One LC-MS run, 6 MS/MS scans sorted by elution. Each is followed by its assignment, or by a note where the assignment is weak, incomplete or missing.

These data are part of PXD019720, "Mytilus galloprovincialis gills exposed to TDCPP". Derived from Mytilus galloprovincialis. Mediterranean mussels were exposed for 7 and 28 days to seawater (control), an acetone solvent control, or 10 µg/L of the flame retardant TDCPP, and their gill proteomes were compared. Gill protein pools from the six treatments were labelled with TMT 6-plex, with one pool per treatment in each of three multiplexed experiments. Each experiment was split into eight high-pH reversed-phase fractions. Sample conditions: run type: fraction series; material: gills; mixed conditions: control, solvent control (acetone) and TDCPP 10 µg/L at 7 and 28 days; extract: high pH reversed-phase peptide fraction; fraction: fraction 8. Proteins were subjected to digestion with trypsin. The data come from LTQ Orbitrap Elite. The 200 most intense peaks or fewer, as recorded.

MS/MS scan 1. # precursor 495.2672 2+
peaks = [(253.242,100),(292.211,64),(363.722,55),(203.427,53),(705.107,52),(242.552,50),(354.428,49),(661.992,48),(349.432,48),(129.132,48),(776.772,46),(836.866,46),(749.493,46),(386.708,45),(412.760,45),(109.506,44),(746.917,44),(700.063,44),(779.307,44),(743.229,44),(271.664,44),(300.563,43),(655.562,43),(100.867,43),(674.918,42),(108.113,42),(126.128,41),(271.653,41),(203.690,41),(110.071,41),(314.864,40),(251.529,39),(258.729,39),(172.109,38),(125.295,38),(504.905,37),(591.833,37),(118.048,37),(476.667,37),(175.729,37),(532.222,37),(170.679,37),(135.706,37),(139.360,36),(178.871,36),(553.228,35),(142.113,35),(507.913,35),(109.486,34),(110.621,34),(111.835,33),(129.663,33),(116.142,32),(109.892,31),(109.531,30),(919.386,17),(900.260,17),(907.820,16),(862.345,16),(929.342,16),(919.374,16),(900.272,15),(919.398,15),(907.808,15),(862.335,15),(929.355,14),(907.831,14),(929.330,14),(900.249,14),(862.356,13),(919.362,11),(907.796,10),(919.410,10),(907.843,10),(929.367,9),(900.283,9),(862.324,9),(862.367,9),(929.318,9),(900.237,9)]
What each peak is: nothing assigned
Likeliest peptide: no reliable match

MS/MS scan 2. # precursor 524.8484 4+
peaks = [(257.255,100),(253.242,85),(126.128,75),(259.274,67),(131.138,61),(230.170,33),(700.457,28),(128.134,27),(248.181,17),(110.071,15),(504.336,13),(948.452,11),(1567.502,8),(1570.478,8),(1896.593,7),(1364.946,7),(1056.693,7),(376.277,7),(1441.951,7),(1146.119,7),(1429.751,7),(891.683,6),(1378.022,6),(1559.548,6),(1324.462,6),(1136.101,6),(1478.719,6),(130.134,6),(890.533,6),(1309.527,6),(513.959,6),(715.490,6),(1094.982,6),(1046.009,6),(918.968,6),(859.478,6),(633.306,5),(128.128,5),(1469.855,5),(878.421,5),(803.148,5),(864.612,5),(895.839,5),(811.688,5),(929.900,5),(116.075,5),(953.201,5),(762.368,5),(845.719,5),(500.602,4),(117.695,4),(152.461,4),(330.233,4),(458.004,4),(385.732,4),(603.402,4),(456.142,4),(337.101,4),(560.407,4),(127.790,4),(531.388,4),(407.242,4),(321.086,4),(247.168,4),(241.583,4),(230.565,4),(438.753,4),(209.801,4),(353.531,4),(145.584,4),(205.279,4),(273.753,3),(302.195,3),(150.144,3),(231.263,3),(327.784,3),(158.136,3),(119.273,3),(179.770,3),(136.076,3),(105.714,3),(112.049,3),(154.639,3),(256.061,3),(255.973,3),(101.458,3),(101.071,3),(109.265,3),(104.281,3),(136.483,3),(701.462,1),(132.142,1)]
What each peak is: 376.277 = y1 +K[+229.1629], 504.336 = y2 +Q, 603.402 = y3 +V, 700.457 = y4 +P, 715.490 = b2 +[+229.1629]-QK[+229.1629], 330.233 = a1, 101.071 = Imm-Q, 230.170 = cleaved tag, 126.128 = tag reporter, 128.128 = tag reporter, 128.134 = tag reporter, 130.134 = tag reporter, 131.138 = tag reporter, 132.142 = tag reporter M+1, 701.462 = y4 M+1
Likeliest peptide: [+229.1629]-QK[+229.1629]PVQK[+229.1629]PVQK[+229.1629]
Chance of being right: 80%

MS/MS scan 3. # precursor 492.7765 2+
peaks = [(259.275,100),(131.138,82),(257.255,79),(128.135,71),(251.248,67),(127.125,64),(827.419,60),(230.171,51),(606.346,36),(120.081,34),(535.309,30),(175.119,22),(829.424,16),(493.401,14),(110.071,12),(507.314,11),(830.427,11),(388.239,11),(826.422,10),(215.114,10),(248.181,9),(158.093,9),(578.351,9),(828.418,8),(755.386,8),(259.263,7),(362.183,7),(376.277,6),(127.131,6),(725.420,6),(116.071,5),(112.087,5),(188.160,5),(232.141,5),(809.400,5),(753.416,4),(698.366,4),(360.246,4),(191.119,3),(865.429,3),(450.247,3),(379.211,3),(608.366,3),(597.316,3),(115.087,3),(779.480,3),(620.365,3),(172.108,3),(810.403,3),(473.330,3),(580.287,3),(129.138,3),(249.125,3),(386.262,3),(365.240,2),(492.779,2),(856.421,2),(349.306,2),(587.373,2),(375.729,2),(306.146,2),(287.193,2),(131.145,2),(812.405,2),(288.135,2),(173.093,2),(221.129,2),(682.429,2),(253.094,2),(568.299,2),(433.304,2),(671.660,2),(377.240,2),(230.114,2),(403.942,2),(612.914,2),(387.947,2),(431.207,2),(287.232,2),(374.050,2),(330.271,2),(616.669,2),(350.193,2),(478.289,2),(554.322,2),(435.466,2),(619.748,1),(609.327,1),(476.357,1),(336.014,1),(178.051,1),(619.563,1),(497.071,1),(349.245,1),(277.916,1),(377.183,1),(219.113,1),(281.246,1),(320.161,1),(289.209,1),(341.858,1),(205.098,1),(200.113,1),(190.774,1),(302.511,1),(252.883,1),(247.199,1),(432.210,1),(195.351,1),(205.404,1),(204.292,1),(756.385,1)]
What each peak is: 175.119 = y1 +R, 232.141 = y2 +G, 379.211 = y3 +F, 450.247 = y4 +A, 597.316 = y5 +F, 698.366 = y6 +T, 287.193 = b1 +[+229.1629]-G, 388.239 = b2 +T, 535.309 = b3 +F, 606.346 = b4 +A, 753.416 = b5 +F, 158.093 = y1-NH3, 215.114 = y2-NH3, 362.183 = y3-NH3, 580.287 = y5-NH3, 360.246 = a2, 507.314 = a3, 578.351 = a4, 725.420 = a5, 492.779 = parent 2+, 320.161 = int. TFA, 112.087 = Imm-R-NH3, 120.081 = Imm-F, 230.171 = cleaved tag, 127.125 = tag reporter, 127.131 = tag reporter, 128.135 = tag reporter, 129.138 = tag reporter, 131.138 = tag reporter, 131.145 = tag reporter
Likeliest peptide: [+229.1629]-GTFAFGR
Chance of being right: 90%

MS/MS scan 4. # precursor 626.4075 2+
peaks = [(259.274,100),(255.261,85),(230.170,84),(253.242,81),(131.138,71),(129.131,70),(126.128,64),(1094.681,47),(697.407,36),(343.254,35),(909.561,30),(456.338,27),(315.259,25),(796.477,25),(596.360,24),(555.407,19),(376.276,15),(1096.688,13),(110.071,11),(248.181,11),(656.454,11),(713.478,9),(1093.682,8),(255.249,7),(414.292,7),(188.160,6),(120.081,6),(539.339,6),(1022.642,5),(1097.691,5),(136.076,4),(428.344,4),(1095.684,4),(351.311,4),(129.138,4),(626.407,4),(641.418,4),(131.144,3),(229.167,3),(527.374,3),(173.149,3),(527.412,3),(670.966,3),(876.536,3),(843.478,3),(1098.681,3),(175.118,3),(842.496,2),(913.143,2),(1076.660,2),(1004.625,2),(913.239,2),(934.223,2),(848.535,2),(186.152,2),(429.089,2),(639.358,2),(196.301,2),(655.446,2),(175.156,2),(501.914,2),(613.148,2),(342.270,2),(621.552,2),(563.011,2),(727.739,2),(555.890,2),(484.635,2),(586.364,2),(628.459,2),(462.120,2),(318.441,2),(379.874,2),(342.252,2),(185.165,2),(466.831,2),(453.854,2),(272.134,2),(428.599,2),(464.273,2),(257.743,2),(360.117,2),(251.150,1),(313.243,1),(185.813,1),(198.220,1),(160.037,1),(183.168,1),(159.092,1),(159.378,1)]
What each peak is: 376.276 = y1 +K[+229.1629], 539.339 = y2 +Y, 596.360 = y3 +G, 697.407 = y4 +T, 796.477 = y5 +V, 909.561 = y6 +I, 343.254 = b1 +[+229.1629]-I, 456.338 = b2 +I, 555.407 = b3 +V, 656.454 = b4 +T, 713.478 = b5 +G, 876.536 = b6 +Y, 315.259 = a1, 428.344 = a2, 527.412 = a3, 628.459 = a4, 626.407 = parent 2+, 136.076 = Imm-Y, 230.170 = cleaved tag, 126.128 = tag reporter, 129.131 = tag reporter, 129.138 = tag reporter, 131.138 = tag reporter, 131.144 = tag reporter
Likeliest peptide: [+229.1629]-IIVTGYK[+229.1629]
Chance of being right: 90%

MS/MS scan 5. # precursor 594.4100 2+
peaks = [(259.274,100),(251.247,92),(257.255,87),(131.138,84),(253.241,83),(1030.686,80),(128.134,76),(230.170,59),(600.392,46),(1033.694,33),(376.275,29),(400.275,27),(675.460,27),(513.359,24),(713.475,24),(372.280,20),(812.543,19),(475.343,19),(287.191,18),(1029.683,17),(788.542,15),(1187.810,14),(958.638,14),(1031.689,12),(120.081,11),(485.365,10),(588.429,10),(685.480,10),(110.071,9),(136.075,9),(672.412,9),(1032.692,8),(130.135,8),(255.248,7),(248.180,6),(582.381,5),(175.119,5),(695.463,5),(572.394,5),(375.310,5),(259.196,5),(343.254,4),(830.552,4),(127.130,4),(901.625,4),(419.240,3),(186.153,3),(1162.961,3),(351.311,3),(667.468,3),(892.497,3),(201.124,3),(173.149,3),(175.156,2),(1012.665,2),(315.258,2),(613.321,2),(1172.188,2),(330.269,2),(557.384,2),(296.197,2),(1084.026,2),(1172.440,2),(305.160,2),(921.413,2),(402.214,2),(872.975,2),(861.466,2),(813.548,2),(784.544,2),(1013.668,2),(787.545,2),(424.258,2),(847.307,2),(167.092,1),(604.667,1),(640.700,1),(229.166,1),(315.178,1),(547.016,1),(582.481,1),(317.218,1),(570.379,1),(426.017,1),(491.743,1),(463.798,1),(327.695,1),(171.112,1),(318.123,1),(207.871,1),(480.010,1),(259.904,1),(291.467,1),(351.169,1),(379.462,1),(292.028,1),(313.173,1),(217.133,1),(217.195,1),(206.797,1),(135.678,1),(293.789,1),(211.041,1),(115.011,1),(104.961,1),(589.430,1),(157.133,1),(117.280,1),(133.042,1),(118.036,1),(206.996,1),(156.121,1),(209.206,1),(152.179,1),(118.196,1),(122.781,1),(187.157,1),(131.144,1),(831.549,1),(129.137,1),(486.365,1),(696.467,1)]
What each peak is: 376.275 = y1 +K[+229.1629], 475.343 = y2 +V, 588.429 = y3 +I, 675.460 = y4 +S, 788.542 = y5 +L, 901.625 = y6 +L, 287.191 = b1 +[+229.1629]-G, 400.275 = b2 +L, 513.359 = b3 +L, 600.392 = b4 +S, 713.475 = b5 +I, 812.543 = b6 +V, 582.381 = b4-H2O, 695.463 = b5-H2O, 259.196 = a1, 372.280 = a2, 485.365 = a3, 572.394 = a4, 685.480 = a5, 784.544 = a6, 1187.810 = parent, 230.170 = cleaved tag, 127.130 = tag reporter, 128.134 = tag reporter, 129.137 = tag reporter, 130.135 = tag reporter, 131.138 = tag reporter, 131.144 = tag reporter, 486.365 = a3 M+1, 589.430 = y3 M+1, 696.467 = b5-H2O M+1, 813.548 = b6 M+1
Likeliest peptide: [+229.1629]-GLLSIVK[+229.1629]
Chance of being right: 85%

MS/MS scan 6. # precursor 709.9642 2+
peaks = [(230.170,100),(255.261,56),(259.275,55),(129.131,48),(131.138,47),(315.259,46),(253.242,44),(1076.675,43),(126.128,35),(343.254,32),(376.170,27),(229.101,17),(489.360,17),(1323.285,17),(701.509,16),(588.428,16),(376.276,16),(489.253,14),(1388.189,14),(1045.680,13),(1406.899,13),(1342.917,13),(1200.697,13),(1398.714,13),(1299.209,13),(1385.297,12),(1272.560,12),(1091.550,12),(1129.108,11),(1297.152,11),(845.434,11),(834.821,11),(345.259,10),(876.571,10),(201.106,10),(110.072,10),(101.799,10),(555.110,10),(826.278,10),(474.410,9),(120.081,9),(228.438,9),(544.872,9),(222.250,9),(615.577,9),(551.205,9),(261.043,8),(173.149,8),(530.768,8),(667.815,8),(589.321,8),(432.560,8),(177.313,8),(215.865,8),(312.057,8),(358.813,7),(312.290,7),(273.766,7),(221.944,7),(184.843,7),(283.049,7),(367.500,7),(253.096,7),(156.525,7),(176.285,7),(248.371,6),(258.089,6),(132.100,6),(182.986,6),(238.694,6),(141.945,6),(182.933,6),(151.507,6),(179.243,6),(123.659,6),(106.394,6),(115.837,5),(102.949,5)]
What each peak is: 376.276 = y1 +K[+229.1629], 489.360 = y2 +L, 588.428 = y3 +V, 701.509 = y4 +I, 1076.675 = y7 +PMF, 343.254 = b1 +[+229.1629]-I, 315.259 = a1, 120.081 = Imm-F, 230.170 = cleaved tag, 126.128 = tag reporter, 129.131 = tag reporter, 131.138 = tag reporter
Likeliest peptide: [+229.1629]-IPMFIVLK[+229.1629]
Chance of being right: 65%